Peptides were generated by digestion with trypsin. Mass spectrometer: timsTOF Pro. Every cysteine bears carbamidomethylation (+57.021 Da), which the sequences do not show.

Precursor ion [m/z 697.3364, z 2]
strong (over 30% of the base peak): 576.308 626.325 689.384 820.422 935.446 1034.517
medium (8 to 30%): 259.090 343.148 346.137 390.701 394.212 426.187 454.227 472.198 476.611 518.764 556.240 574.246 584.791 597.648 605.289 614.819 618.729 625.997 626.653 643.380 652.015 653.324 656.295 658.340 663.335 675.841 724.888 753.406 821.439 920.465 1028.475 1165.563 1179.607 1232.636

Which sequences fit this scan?
- EVMVN(deam)MLNSLSR (confidence 0.99)

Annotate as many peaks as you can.
935.446 -> y8 | 820.422 -> y7 | 576.308 -> y5 | 1034.517 -> y9 | 689.384 -> y6 | 574.246 -> b5 | 346.137 -> int. MVN(deam) | 1165.563 -> y10 | 556.240 -> b5-H2O

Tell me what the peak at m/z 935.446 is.
At m/z 935.446 the ion is y8, which denotes the last 8 residues (NMLNSLSR), charge 1+.

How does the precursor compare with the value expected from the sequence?
Error in ppm: -11.4 (calculated m/z 697.3443).